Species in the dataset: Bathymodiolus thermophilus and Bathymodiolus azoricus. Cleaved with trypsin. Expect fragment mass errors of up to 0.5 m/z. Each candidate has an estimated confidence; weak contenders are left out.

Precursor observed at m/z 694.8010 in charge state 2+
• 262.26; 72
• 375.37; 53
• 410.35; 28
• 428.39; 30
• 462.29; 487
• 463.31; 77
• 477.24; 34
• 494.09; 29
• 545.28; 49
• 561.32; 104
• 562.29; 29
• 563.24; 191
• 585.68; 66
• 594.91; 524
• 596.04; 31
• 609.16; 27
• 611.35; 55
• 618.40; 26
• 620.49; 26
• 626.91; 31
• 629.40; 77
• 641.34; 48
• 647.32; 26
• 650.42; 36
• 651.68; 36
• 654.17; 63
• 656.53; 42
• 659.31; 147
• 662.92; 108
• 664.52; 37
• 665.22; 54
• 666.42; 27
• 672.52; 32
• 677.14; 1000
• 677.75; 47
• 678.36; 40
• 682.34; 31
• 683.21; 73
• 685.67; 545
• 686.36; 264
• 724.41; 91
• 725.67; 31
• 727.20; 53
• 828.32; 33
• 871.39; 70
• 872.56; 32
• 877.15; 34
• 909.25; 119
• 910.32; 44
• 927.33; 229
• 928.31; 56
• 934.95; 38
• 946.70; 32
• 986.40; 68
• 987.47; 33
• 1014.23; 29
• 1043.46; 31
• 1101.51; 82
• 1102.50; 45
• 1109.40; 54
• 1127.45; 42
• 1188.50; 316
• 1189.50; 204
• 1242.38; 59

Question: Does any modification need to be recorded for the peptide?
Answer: Yes, it has oxidation on M6.

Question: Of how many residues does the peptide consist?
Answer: Length: 12 residues.

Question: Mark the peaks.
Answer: 262.26 (y2), 462.29 (y4), 463.31 (y4 isotope), 561.32 (y5), 562.29 (y5 isotope), 594.91 (y10++), 659.31 (y11++), 665.22 (b6), 685.67 (p-H2O++), 724.41 (y6), 828.32 (b7), 871.39 (y7), 872.56 (y7 isotope), 909.25 (b8-H2O), 910.32 (b8-H2O isotope), 927.33 (b8), 928.31 (b8 isotope), 1101.51 (y9), 1102.50 (y9 isotope), 1109.40 (b10-H2O), 1127.45 (b10), 1188.50 (y10), 1189.50 (y10 isotope), 1242.38 (b11)

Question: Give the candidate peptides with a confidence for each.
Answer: AESDDM(ox)YVSIDK
Certainty: high, 99%

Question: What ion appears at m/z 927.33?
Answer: Ion b8 is the peak at m/z 927.33: the first 8 residues (AESDDMYV), charge 1+.

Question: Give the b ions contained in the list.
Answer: b6, b7, b8, b10 and b11.

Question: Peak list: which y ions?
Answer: y2, y4, y5, y6, y7, y9, y10 and y11.